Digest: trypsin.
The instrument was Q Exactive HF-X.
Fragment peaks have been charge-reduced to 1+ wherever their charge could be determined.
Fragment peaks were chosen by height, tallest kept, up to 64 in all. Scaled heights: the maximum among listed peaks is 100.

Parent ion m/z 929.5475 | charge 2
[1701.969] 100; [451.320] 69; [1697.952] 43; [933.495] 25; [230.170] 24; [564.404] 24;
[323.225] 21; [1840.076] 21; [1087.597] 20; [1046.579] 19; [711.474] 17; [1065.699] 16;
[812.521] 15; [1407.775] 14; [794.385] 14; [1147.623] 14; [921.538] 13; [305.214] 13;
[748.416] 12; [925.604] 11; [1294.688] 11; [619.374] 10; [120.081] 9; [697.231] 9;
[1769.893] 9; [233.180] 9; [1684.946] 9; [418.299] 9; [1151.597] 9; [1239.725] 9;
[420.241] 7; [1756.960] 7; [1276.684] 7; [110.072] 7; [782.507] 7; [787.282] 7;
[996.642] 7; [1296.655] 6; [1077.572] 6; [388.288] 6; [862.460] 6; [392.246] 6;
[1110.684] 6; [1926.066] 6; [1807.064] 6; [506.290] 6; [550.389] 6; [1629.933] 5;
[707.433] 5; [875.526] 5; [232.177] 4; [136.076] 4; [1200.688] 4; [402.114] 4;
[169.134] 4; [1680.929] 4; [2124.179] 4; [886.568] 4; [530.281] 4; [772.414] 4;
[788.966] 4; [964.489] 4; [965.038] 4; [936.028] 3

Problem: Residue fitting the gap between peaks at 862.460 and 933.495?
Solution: The step is 71.035; alanine (A) has residue mass 71.037 and matches it.

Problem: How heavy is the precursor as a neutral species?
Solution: From (m/z − 1.00728) × 2 we get 1857.080 Da.

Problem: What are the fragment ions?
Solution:
* 120.08 = Imm-F
* 305.21 = whole tag
* 392.25 = b1
* 451.32 = y1
* 506.29 = b2
* 564.40 = y2
* 619.37 = b3
* 711.47 = y3
* 748.42 = b4
* 812.52 = y4
* 862.46 = b5
* 925.60 = y5
* 933.50 = b6
* 996.64 = y6
* 1046.58 = b7
* 1110.68 = y7
* 1147.62 = b8
* 1239.73 = y8
* 1276.68 = b9-H2O
* 1294.69 = b9
* 1407.78 = b10

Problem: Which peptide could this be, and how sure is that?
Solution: [TMTpro]-SNIENALTFLK[TMTpro]
Est. probability: 99%

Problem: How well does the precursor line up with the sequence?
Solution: theoretical_mz=929.5501; error=-2.8 ppm.

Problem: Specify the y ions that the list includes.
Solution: y1, y2, y3, y4, y5, y6, y7 and y8.